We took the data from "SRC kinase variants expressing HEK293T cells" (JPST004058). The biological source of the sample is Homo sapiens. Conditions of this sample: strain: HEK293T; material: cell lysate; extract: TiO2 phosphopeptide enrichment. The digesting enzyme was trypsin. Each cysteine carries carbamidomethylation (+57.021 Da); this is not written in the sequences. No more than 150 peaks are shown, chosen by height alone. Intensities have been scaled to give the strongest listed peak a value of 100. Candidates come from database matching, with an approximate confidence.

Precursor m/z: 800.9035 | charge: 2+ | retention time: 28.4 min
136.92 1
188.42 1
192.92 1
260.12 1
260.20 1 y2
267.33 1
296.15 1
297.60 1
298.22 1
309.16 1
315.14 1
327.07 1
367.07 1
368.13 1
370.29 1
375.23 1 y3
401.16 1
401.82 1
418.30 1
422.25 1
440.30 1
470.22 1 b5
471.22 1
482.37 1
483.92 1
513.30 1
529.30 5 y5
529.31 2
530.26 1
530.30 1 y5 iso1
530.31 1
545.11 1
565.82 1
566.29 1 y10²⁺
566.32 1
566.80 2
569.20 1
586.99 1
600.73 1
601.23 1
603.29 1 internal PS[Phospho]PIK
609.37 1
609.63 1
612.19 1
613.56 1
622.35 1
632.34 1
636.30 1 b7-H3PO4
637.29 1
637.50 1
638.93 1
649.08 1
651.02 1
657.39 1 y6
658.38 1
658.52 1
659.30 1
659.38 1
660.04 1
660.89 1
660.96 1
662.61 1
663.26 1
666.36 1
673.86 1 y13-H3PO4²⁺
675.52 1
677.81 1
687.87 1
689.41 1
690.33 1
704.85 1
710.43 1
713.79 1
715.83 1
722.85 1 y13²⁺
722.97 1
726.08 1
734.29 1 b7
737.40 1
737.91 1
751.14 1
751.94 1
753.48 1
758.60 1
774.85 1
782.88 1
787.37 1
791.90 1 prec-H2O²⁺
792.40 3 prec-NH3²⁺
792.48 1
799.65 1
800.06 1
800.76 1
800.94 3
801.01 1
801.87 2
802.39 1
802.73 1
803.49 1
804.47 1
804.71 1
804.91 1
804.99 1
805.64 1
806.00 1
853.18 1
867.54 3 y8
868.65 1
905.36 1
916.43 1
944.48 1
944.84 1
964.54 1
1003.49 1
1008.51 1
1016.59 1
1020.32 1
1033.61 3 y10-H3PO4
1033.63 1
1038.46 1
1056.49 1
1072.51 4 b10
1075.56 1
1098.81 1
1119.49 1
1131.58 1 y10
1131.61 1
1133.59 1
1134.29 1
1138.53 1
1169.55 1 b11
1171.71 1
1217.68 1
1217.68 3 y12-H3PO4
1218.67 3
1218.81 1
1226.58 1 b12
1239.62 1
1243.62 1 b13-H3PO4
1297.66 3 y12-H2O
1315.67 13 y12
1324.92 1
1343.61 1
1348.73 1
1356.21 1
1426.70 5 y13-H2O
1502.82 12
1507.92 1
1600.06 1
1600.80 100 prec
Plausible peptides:
1. GVEPSPS[Phospho]PIKPGDIK - probable
Elemental formula: C68H114N17O25P
Mass error: +0.9 ppm
Bonds covered: 9 of 14
Source protein: Ubiquitin recognition factor in ER-associated degradation protein 1 (UFD1, Q92890)
Residues: 241-255
Species: Homo sapiens
Observed mass: 1599.792 Da
Residues whose order the peaks leave open: G1-V2, P4-S5, P6-S7, P8-I9, I14-K15